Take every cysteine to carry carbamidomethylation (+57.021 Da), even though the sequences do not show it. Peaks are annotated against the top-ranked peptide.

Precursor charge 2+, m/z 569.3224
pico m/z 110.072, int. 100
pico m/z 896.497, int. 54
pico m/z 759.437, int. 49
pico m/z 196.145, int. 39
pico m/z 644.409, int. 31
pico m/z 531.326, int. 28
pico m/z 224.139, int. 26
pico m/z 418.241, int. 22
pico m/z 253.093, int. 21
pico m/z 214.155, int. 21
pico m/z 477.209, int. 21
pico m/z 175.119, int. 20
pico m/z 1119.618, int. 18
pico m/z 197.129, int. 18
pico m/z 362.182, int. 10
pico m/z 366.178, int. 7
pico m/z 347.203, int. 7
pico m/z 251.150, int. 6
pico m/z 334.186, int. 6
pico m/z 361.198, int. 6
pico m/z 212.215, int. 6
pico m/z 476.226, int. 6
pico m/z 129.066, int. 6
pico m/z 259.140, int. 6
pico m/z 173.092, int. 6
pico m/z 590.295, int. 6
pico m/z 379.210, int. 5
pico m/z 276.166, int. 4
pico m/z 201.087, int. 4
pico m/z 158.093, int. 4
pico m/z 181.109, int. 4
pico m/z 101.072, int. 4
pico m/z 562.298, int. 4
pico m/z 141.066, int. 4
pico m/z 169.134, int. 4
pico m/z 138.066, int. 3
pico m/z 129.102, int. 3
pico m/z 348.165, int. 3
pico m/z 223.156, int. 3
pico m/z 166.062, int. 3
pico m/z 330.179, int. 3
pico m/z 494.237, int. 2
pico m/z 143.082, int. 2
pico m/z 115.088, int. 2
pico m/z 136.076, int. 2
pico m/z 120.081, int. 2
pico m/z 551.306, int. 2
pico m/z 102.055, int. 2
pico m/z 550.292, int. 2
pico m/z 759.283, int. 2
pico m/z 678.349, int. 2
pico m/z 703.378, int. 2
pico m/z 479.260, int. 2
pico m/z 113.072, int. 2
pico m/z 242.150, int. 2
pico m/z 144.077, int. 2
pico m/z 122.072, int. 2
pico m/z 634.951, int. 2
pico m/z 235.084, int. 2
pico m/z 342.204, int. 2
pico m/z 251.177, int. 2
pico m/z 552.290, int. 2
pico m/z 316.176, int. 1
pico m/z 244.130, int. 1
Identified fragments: 175.119 = y(1) | 276.166 = y(2) | 347.203 = y(3) | 418.241 = y(4) | 531.326 = y(5) | 644.409 = y(6) | 759.437 = y(7) | 896.497 = y(8) | 242.150 = b(2) | 379.210 = b(3) | 494.237 = b(4) | 158.093 = y(1)-NH3 | 259.140 = y(2)-NH3 | 330.179 = y(3)-NH3 | 224.139 = b(2)-H2O | 361.198 = b(3)-H2O | 362.182 = b(3)-NH3 | 476.226 = b(4)-H2O | 477.209 = b(4)-NH3 | 590.295 = b(5)-NH3 | 703.378 = b(6)-NH3 | 101.072 = a(1) | 214.155 = a(2) | 115.088 = int AA-CO | 143.082 = int AA | 173.092 = int AT | 223.156 = int LH-CO | 244.130 = int AAT | 251.150 = int LH | 253.093 = int HD | 342.204 = int DIL | 366.178 = int LHD | 479.260 = int LHDI | 110.072 = imm(H)
Plausible peptides:
1. QLHDILAATR, 0.99
Modifications: none
Molecular formula: C49H84N16O15
Theoretical neutral mass: 1136.6302 Da
Mass error: +0.0 ppm
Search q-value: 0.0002
Organism: Cupriavidus necator

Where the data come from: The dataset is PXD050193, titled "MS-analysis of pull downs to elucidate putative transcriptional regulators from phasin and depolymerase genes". Sample from Cupriavidus necator H16. The digest was prepared with trypsin. The experiment used Q Exactive HF as its mass spectrometer. Processing: isotope clusters collapsed and converted to charge 1; other peaks left as measured.